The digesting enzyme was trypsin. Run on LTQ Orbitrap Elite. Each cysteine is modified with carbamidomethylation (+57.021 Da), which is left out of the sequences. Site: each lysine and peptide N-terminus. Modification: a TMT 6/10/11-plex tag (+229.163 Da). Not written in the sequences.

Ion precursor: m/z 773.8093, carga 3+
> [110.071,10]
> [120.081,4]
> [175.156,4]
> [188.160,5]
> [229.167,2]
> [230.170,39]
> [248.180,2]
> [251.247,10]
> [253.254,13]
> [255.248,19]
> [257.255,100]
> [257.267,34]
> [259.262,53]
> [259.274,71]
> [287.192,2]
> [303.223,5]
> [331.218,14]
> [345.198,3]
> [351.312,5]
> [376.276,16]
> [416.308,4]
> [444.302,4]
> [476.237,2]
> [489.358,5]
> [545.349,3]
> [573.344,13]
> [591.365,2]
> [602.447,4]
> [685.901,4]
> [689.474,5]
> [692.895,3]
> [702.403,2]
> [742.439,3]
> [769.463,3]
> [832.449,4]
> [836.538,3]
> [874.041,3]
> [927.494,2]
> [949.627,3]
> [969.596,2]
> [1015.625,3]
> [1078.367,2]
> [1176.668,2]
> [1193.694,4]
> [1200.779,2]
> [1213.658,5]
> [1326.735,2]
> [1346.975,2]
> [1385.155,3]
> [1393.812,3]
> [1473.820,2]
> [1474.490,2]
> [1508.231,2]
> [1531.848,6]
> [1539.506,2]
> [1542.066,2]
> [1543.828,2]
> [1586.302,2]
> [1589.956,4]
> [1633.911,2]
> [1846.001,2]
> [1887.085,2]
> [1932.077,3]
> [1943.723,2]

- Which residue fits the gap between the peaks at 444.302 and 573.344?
  Spacing 129.042 -> glutamate (E), residue mass 129.043.

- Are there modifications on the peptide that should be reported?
  None.

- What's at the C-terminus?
  That is lysine (K).

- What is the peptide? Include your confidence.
  * TIEPVKEDLFSLIK, 0.99

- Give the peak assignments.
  {"cleaved tag": 230.170, "y(1)": 376.276, "b(1)": 331.218, "b(3)": 573.344, "y(2)": 489.358, "a(1)": 303.223, "y(4)": 689.474, "b(8)^2": 685.901, "y(8)": 1193.694, "imm F": 120.081, "b(2)": 444.302, "y(3)": 602.447, "a(2)": 416.308, "a(3)": 545.349, "y(6)": 949.627, "y(11)^2": 874.041, "b(9)^2": 742.439, "y(5)": 836.538, "b(5)": 769.463, "y(8)-17": 1176.668}

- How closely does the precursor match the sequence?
  A theoretical m/z of 773.8096 puts the error at -0.4 ppm.

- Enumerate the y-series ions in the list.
  y1, y2, y3, y4, y5, y6, y8 and y11.